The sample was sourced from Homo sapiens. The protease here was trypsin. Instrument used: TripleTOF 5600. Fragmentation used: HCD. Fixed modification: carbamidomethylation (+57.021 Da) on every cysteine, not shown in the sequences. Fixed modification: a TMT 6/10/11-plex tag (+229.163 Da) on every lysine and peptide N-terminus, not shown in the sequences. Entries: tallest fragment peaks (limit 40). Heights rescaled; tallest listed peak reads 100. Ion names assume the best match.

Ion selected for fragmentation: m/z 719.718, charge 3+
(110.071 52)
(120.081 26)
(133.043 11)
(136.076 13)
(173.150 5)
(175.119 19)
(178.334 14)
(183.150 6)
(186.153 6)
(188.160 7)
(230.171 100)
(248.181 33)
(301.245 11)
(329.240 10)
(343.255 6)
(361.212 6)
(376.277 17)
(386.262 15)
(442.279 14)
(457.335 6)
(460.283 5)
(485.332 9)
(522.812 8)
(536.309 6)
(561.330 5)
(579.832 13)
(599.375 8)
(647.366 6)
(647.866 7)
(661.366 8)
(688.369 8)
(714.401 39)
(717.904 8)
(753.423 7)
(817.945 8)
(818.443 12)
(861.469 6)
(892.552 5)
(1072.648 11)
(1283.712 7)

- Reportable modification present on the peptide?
  Yes, specifically oxidation on M9.

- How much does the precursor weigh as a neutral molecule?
  The expression (m/z − 1.00728) × 3 evaluates to 2156.132 Da.

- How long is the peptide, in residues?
  It contains 15 residues.

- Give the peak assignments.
  y(1) +R: 175.12
y(6): 892.55
b(1) +V: 329.24
b(2) +G: 386.26
b(3) +V: 485.33
b(4) +N: 599.38
b(5) +D: 714.40
b(6) +F: 861.47
y(8)-CH4SO: 1072.65
a(1): 301.25
a(3): 457.34
imm(F): 120.08
imm(C(cam)): 133.04
tag ion: 230.17

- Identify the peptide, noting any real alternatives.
  1) VGVNDFCPM[Oxidation]GFGVKR	0.99

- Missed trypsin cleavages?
  1, namely after K14.

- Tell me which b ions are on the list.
  b1, b2, b3, b4, b5 and b6.

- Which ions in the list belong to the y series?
  y1 and y6.

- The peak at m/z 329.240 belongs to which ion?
  Peak at m/z 329.240, assigned b(1): the first residue (V), charge 1+.